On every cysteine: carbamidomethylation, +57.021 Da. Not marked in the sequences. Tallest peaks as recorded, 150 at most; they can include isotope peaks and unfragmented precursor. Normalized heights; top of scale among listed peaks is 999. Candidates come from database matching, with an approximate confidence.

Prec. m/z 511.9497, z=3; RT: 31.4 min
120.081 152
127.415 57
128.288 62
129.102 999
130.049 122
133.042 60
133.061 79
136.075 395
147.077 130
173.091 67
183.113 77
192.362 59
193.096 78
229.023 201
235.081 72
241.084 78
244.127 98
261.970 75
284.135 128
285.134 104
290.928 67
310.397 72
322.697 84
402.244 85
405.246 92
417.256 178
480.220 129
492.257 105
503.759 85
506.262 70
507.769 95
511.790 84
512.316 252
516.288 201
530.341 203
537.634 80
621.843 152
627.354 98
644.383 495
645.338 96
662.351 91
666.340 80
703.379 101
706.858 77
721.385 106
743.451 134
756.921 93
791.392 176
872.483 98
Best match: KYLQEEVNINRK (0.99)
PTMs: none
Molecular formula: C67H112N20O21
Error: -2.5 ppm
Intensity explained: 47%
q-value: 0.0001
Taxon: Homo sapiens
Residues the ladder does not order: Q4-E5, N10-K12
Fragment assignments:
129.10	y1-H2O
136.08	Imm-Y
322.70	y5^2
405.25	b3
417.26	y3
530.34	y4
621.84	y10^2
627.35	y5-NH3
644.38	y5
662.35	b5
703.38	y11^2
743.45	y6
791.39	b6

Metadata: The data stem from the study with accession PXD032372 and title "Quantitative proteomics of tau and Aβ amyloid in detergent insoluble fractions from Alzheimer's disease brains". The sample was sourced from Homo sapiens. Conditions of this sample: material: frontal cortex; clinical group: Alzheimer's disease. Protease: Lys-N. Acquired on Orbitrap Eclipse with HCD.